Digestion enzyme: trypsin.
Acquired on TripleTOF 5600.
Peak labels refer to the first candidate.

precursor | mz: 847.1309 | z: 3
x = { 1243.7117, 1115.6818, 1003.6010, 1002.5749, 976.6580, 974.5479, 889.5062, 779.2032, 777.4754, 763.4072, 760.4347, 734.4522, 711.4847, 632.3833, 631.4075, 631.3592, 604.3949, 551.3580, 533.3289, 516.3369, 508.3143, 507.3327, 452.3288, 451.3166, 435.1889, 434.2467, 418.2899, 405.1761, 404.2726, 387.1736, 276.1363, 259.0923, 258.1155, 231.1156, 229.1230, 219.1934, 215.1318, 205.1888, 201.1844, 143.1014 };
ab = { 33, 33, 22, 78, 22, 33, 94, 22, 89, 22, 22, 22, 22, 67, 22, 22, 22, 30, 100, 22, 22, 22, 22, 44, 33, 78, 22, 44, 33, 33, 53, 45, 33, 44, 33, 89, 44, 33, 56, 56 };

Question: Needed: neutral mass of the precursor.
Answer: The calculation (m/z − 1.00728) × 3 returns 2538.371 Da.

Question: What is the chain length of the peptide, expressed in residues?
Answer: Its length is 16 residues.

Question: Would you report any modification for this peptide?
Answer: Yes: an iTRAQ 8-plex tag on the N-terminus and an iTRAQ 8-plex tag on K16.

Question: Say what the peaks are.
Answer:
  451.3166 y1 +K(itraq8)
  777.4754 y4 +PQT
  434.2467 b1 +(itraq8)-E
  533.3289 b2 +V
  632.3833 b3 +V
  889.5062 b5 +QE
  1002.5749 b6 +I
  1115.6818 b7 +L
  1243.7117 b8 +Q
  604.3949 a3
  405.1761 int FQE

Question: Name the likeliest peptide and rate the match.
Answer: (itraq8)-EVVQEILQFQEDPQTK(itraq8)
ID confidence: 0.99

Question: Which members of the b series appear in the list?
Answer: b1, b2, b3, b5, b6, b7 and b8.